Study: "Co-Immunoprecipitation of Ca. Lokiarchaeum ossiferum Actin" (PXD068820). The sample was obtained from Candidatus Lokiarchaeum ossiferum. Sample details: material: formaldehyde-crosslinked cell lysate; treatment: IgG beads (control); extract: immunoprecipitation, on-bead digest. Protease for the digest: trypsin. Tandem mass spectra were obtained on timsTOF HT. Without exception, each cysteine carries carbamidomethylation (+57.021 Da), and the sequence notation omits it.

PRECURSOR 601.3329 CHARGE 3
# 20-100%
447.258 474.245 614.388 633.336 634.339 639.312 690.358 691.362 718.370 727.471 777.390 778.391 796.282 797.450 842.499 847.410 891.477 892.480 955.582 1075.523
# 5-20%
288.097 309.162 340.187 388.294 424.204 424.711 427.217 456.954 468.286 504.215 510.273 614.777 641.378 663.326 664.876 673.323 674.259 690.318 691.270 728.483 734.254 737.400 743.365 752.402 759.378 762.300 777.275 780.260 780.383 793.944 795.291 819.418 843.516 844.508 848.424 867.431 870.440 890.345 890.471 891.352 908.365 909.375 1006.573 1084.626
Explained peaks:
internal LPE 340.187
y3 388.294
internal PEIK 468.286
b5 474.245
internal PPAPF 510.273
y5 614.388
internal PPAPFE 639.312
y11++ 664.876
b7 718.370
y6 727.471
y14++ 797.450
a8 819.418
y7 842.499
b8 847.410
y8 955.582
b10 1075.523
y9 1084.626
Proposed sequence: AHPPAPFELDLPEIKK, probability 99%
Mods: none; Matched intensity: 39%; Bond coverage: 8 of 15; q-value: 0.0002; Taxon: Candidatus Lokiarchaeum; Precursor neutral mass: 1800.977 Da; Order not shown by the fragments: A1-H2, P3-A5, P6-F7, P12-E13, I14-K16